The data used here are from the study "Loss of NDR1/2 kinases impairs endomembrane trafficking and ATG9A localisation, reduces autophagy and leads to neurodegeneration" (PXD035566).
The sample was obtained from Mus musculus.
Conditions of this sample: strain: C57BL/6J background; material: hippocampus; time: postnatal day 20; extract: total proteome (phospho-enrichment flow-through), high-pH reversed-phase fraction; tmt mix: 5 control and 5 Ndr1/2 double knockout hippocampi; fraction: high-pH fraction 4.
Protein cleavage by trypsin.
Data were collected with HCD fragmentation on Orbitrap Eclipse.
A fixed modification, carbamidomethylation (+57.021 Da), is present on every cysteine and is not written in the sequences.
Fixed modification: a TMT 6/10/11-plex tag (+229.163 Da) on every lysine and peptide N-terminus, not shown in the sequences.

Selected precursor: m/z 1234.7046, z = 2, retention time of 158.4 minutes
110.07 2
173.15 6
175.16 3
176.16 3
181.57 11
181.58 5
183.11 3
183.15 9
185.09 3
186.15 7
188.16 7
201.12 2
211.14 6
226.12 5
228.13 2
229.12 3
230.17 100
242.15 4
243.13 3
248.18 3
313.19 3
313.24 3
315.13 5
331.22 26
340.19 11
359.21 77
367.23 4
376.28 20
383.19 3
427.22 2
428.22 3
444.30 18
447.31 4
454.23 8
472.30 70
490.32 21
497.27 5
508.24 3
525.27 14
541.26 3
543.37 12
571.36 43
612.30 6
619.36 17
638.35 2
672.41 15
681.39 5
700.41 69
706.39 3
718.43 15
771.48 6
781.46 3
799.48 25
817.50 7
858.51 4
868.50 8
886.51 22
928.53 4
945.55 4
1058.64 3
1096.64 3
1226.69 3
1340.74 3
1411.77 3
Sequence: ELVEVSPLENAIQVVENK (confidence 99%)
Formula: C104[13C]8H188N24[15N]2O35; Calculated mass: 2467.3940 Da; Share of listed intensity explained: 87%; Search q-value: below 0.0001; Measured neutral mass: 2467.395 Da; Residues whose order the peaks leave open: P7-L8, E9-A11
Marked peaks:
m/z 183.15: int. PL-CO
m/z 185.09: int. SP
m/z 201.12: int. VE-CO
m/z 211.14: int. PL
m/z 228.13: int. QV
m/z 229.12: int. VE
m/z 230.17: whole tag
m/z 242.15: int. IQ
m/z 243.13: int. LE
m/z 313.19: int. AIQ
m/z 315.13: int. ENA
m/z 331.22: a1
m/z 340.19: int. PLE
m/z 359.21: b1
m/z 376.28: y1
m/z 427.22: int. SPLE
m/z 428.22: int. LENA
m/z 444.30: a2
m/z 454.23: int. PLEN
m/z 472.30: b2
m/z 490.32: y2
m/z 525.27: int. PLENA
m/z 543.37: a3
m/z 571.36: b3
m/z 619.36: y3
m/z 638.35: int. PLENAI
m/z 672.41: a4
m/z 700.41: b4
m/z 718.43: y4
m/z 771.48: a5
m/z 781.46: b5-H2O
m/z 799.48: b5
m/z 817.50: y5
m/z 858.51: a6
m/z 868.50: b6-H2O
m/z 886.51: b6
m/z 928.53: y6-NH3
m/z 945.55: y6
m/z 1058.64: y7
m/z 1096.64: b8
m/z 1226.69: y9-NH3